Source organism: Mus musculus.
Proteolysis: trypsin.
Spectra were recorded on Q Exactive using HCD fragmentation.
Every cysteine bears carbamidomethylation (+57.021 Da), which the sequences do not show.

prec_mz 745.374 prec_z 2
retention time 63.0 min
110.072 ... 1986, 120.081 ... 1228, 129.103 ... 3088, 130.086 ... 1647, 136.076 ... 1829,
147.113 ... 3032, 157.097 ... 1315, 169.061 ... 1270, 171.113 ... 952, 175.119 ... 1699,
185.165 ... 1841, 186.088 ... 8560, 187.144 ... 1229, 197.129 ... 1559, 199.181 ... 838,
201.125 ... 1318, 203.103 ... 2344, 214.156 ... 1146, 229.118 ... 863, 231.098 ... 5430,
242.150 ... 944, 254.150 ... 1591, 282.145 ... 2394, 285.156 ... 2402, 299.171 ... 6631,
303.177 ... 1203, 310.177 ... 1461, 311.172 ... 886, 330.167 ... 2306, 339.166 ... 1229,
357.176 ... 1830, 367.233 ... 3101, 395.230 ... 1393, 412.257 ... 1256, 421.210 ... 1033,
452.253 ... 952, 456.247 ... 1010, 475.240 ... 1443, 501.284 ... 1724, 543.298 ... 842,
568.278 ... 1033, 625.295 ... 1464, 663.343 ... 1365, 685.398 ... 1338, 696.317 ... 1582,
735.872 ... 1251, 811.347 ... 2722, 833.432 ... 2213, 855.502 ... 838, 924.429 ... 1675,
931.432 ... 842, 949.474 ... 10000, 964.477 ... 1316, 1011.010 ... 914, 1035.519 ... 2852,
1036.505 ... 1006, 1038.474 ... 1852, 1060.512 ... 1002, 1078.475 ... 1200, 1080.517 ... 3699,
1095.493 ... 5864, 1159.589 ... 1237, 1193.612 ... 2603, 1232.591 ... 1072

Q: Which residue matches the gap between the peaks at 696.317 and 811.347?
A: Observed 115.030, residue mass 115.027, matched to aspartate (D).

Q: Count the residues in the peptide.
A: A total of 13 residues.

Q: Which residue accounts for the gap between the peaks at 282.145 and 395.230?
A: Difference 113.085, in line with leucine or isoleucine (L/I) (residue mass 113.084).

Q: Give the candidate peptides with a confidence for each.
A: (pyro)-QAVIGNLDEEQYK
Est. probability: 0.90

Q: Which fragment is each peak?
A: 129.103 is y1-H2O+ | 130.086 is y1-NH3+ | 136.076 is immonium Y | 147.113 is y1+ | 254.150 is a3+ | 282.145 is b3+ | 285.156 is internal IGN | 310.177 is y2+ | 367.233 is a4+ | 395.230 is b4+ | 421.210 is y3-NH3+ | 452.253 is b5+ | 696.317 is y5+ | 811.347 is y6+ | 924.429 is y7+ | 1038.474 is y8+ | 1078.475 is y9-NH3+ | 1095.493 is y9+